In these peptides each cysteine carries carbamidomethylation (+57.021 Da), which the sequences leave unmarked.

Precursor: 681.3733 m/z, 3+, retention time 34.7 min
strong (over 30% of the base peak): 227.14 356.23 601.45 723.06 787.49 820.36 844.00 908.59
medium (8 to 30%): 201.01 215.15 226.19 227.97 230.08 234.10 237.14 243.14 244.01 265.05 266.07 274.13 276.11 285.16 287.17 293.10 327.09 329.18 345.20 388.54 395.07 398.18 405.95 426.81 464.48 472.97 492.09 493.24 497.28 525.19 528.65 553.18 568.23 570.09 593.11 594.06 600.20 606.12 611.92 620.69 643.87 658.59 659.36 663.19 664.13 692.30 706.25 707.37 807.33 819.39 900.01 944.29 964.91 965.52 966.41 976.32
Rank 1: ILEIEKDTRHDVVAFTR
Match confidence: near certain
Theoretical neutral mass: 2041.0956 Da
Mass error: +1.2 ppm
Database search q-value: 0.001
Observed mass: 2041.098 Da
Order taken from the database: K6-D7, T8-R9, V12-F15, T16-R17
Assignments:
- y15^2+, 908.59
- y10^2+, 601.45
- y13^2+, 787.49
- y14^2+, 844.00
- b2, 227.14
- y12^2+, 723.06
- b3, 356.23
- y6, 692.30
- y2, 276.11
- y16^2+, 964.91
- y7, 807.33
- y8^2+, 472.97

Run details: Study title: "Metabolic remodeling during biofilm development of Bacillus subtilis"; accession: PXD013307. Organism: Bacillus subtilis subsp. subtilis NCIB 3610 = ATCC 6051 = DSM 10. Recorded for this sample: strain: NCIB 3610; material: pellicle biofilm cells; time: 28 h. Proteins were proteolysed with trypsin. Fragmentation = HCD. Low-resolution MS/MS; allow 0.5 m/z on fragment masses.